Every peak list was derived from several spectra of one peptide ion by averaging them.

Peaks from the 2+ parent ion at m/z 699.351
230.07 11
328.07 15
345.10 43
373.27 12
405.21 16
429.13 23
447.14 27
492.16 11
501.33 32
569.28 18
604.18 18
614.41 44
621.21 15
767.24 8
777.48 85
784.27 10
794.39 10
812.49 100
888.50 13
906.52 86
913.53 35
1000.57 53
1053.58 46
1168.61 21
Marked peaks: {"373.27": "y3", "501.33": "y4", "614.41": "y5", "777.48": "y6", "906.52": "y7", "1053.58": "y8", "1168.61": "y9", "230.07": "b2", "345.10": "b3", "492.16": "b4", "621.21": "b5", "784.27": "b6", "888.50": "y7-H2O", "328.07": "b3-NH3", "604.18": "b5-NH3", "767.24": "b6-NH3", "405.21": "internal YLQ"}
Peptide candidates:
- DNDFEYLQIIK	99%
Mods: none
Molecular formula: C64H96N14O21
Theoretical neutral mass: 1396.6874 Da
Bond coverage: 7 of 10
Order not shown by the fragments: D1-N2, I9-K11

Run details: Sample species: Zea mays. MS/MS fragmentation: CID.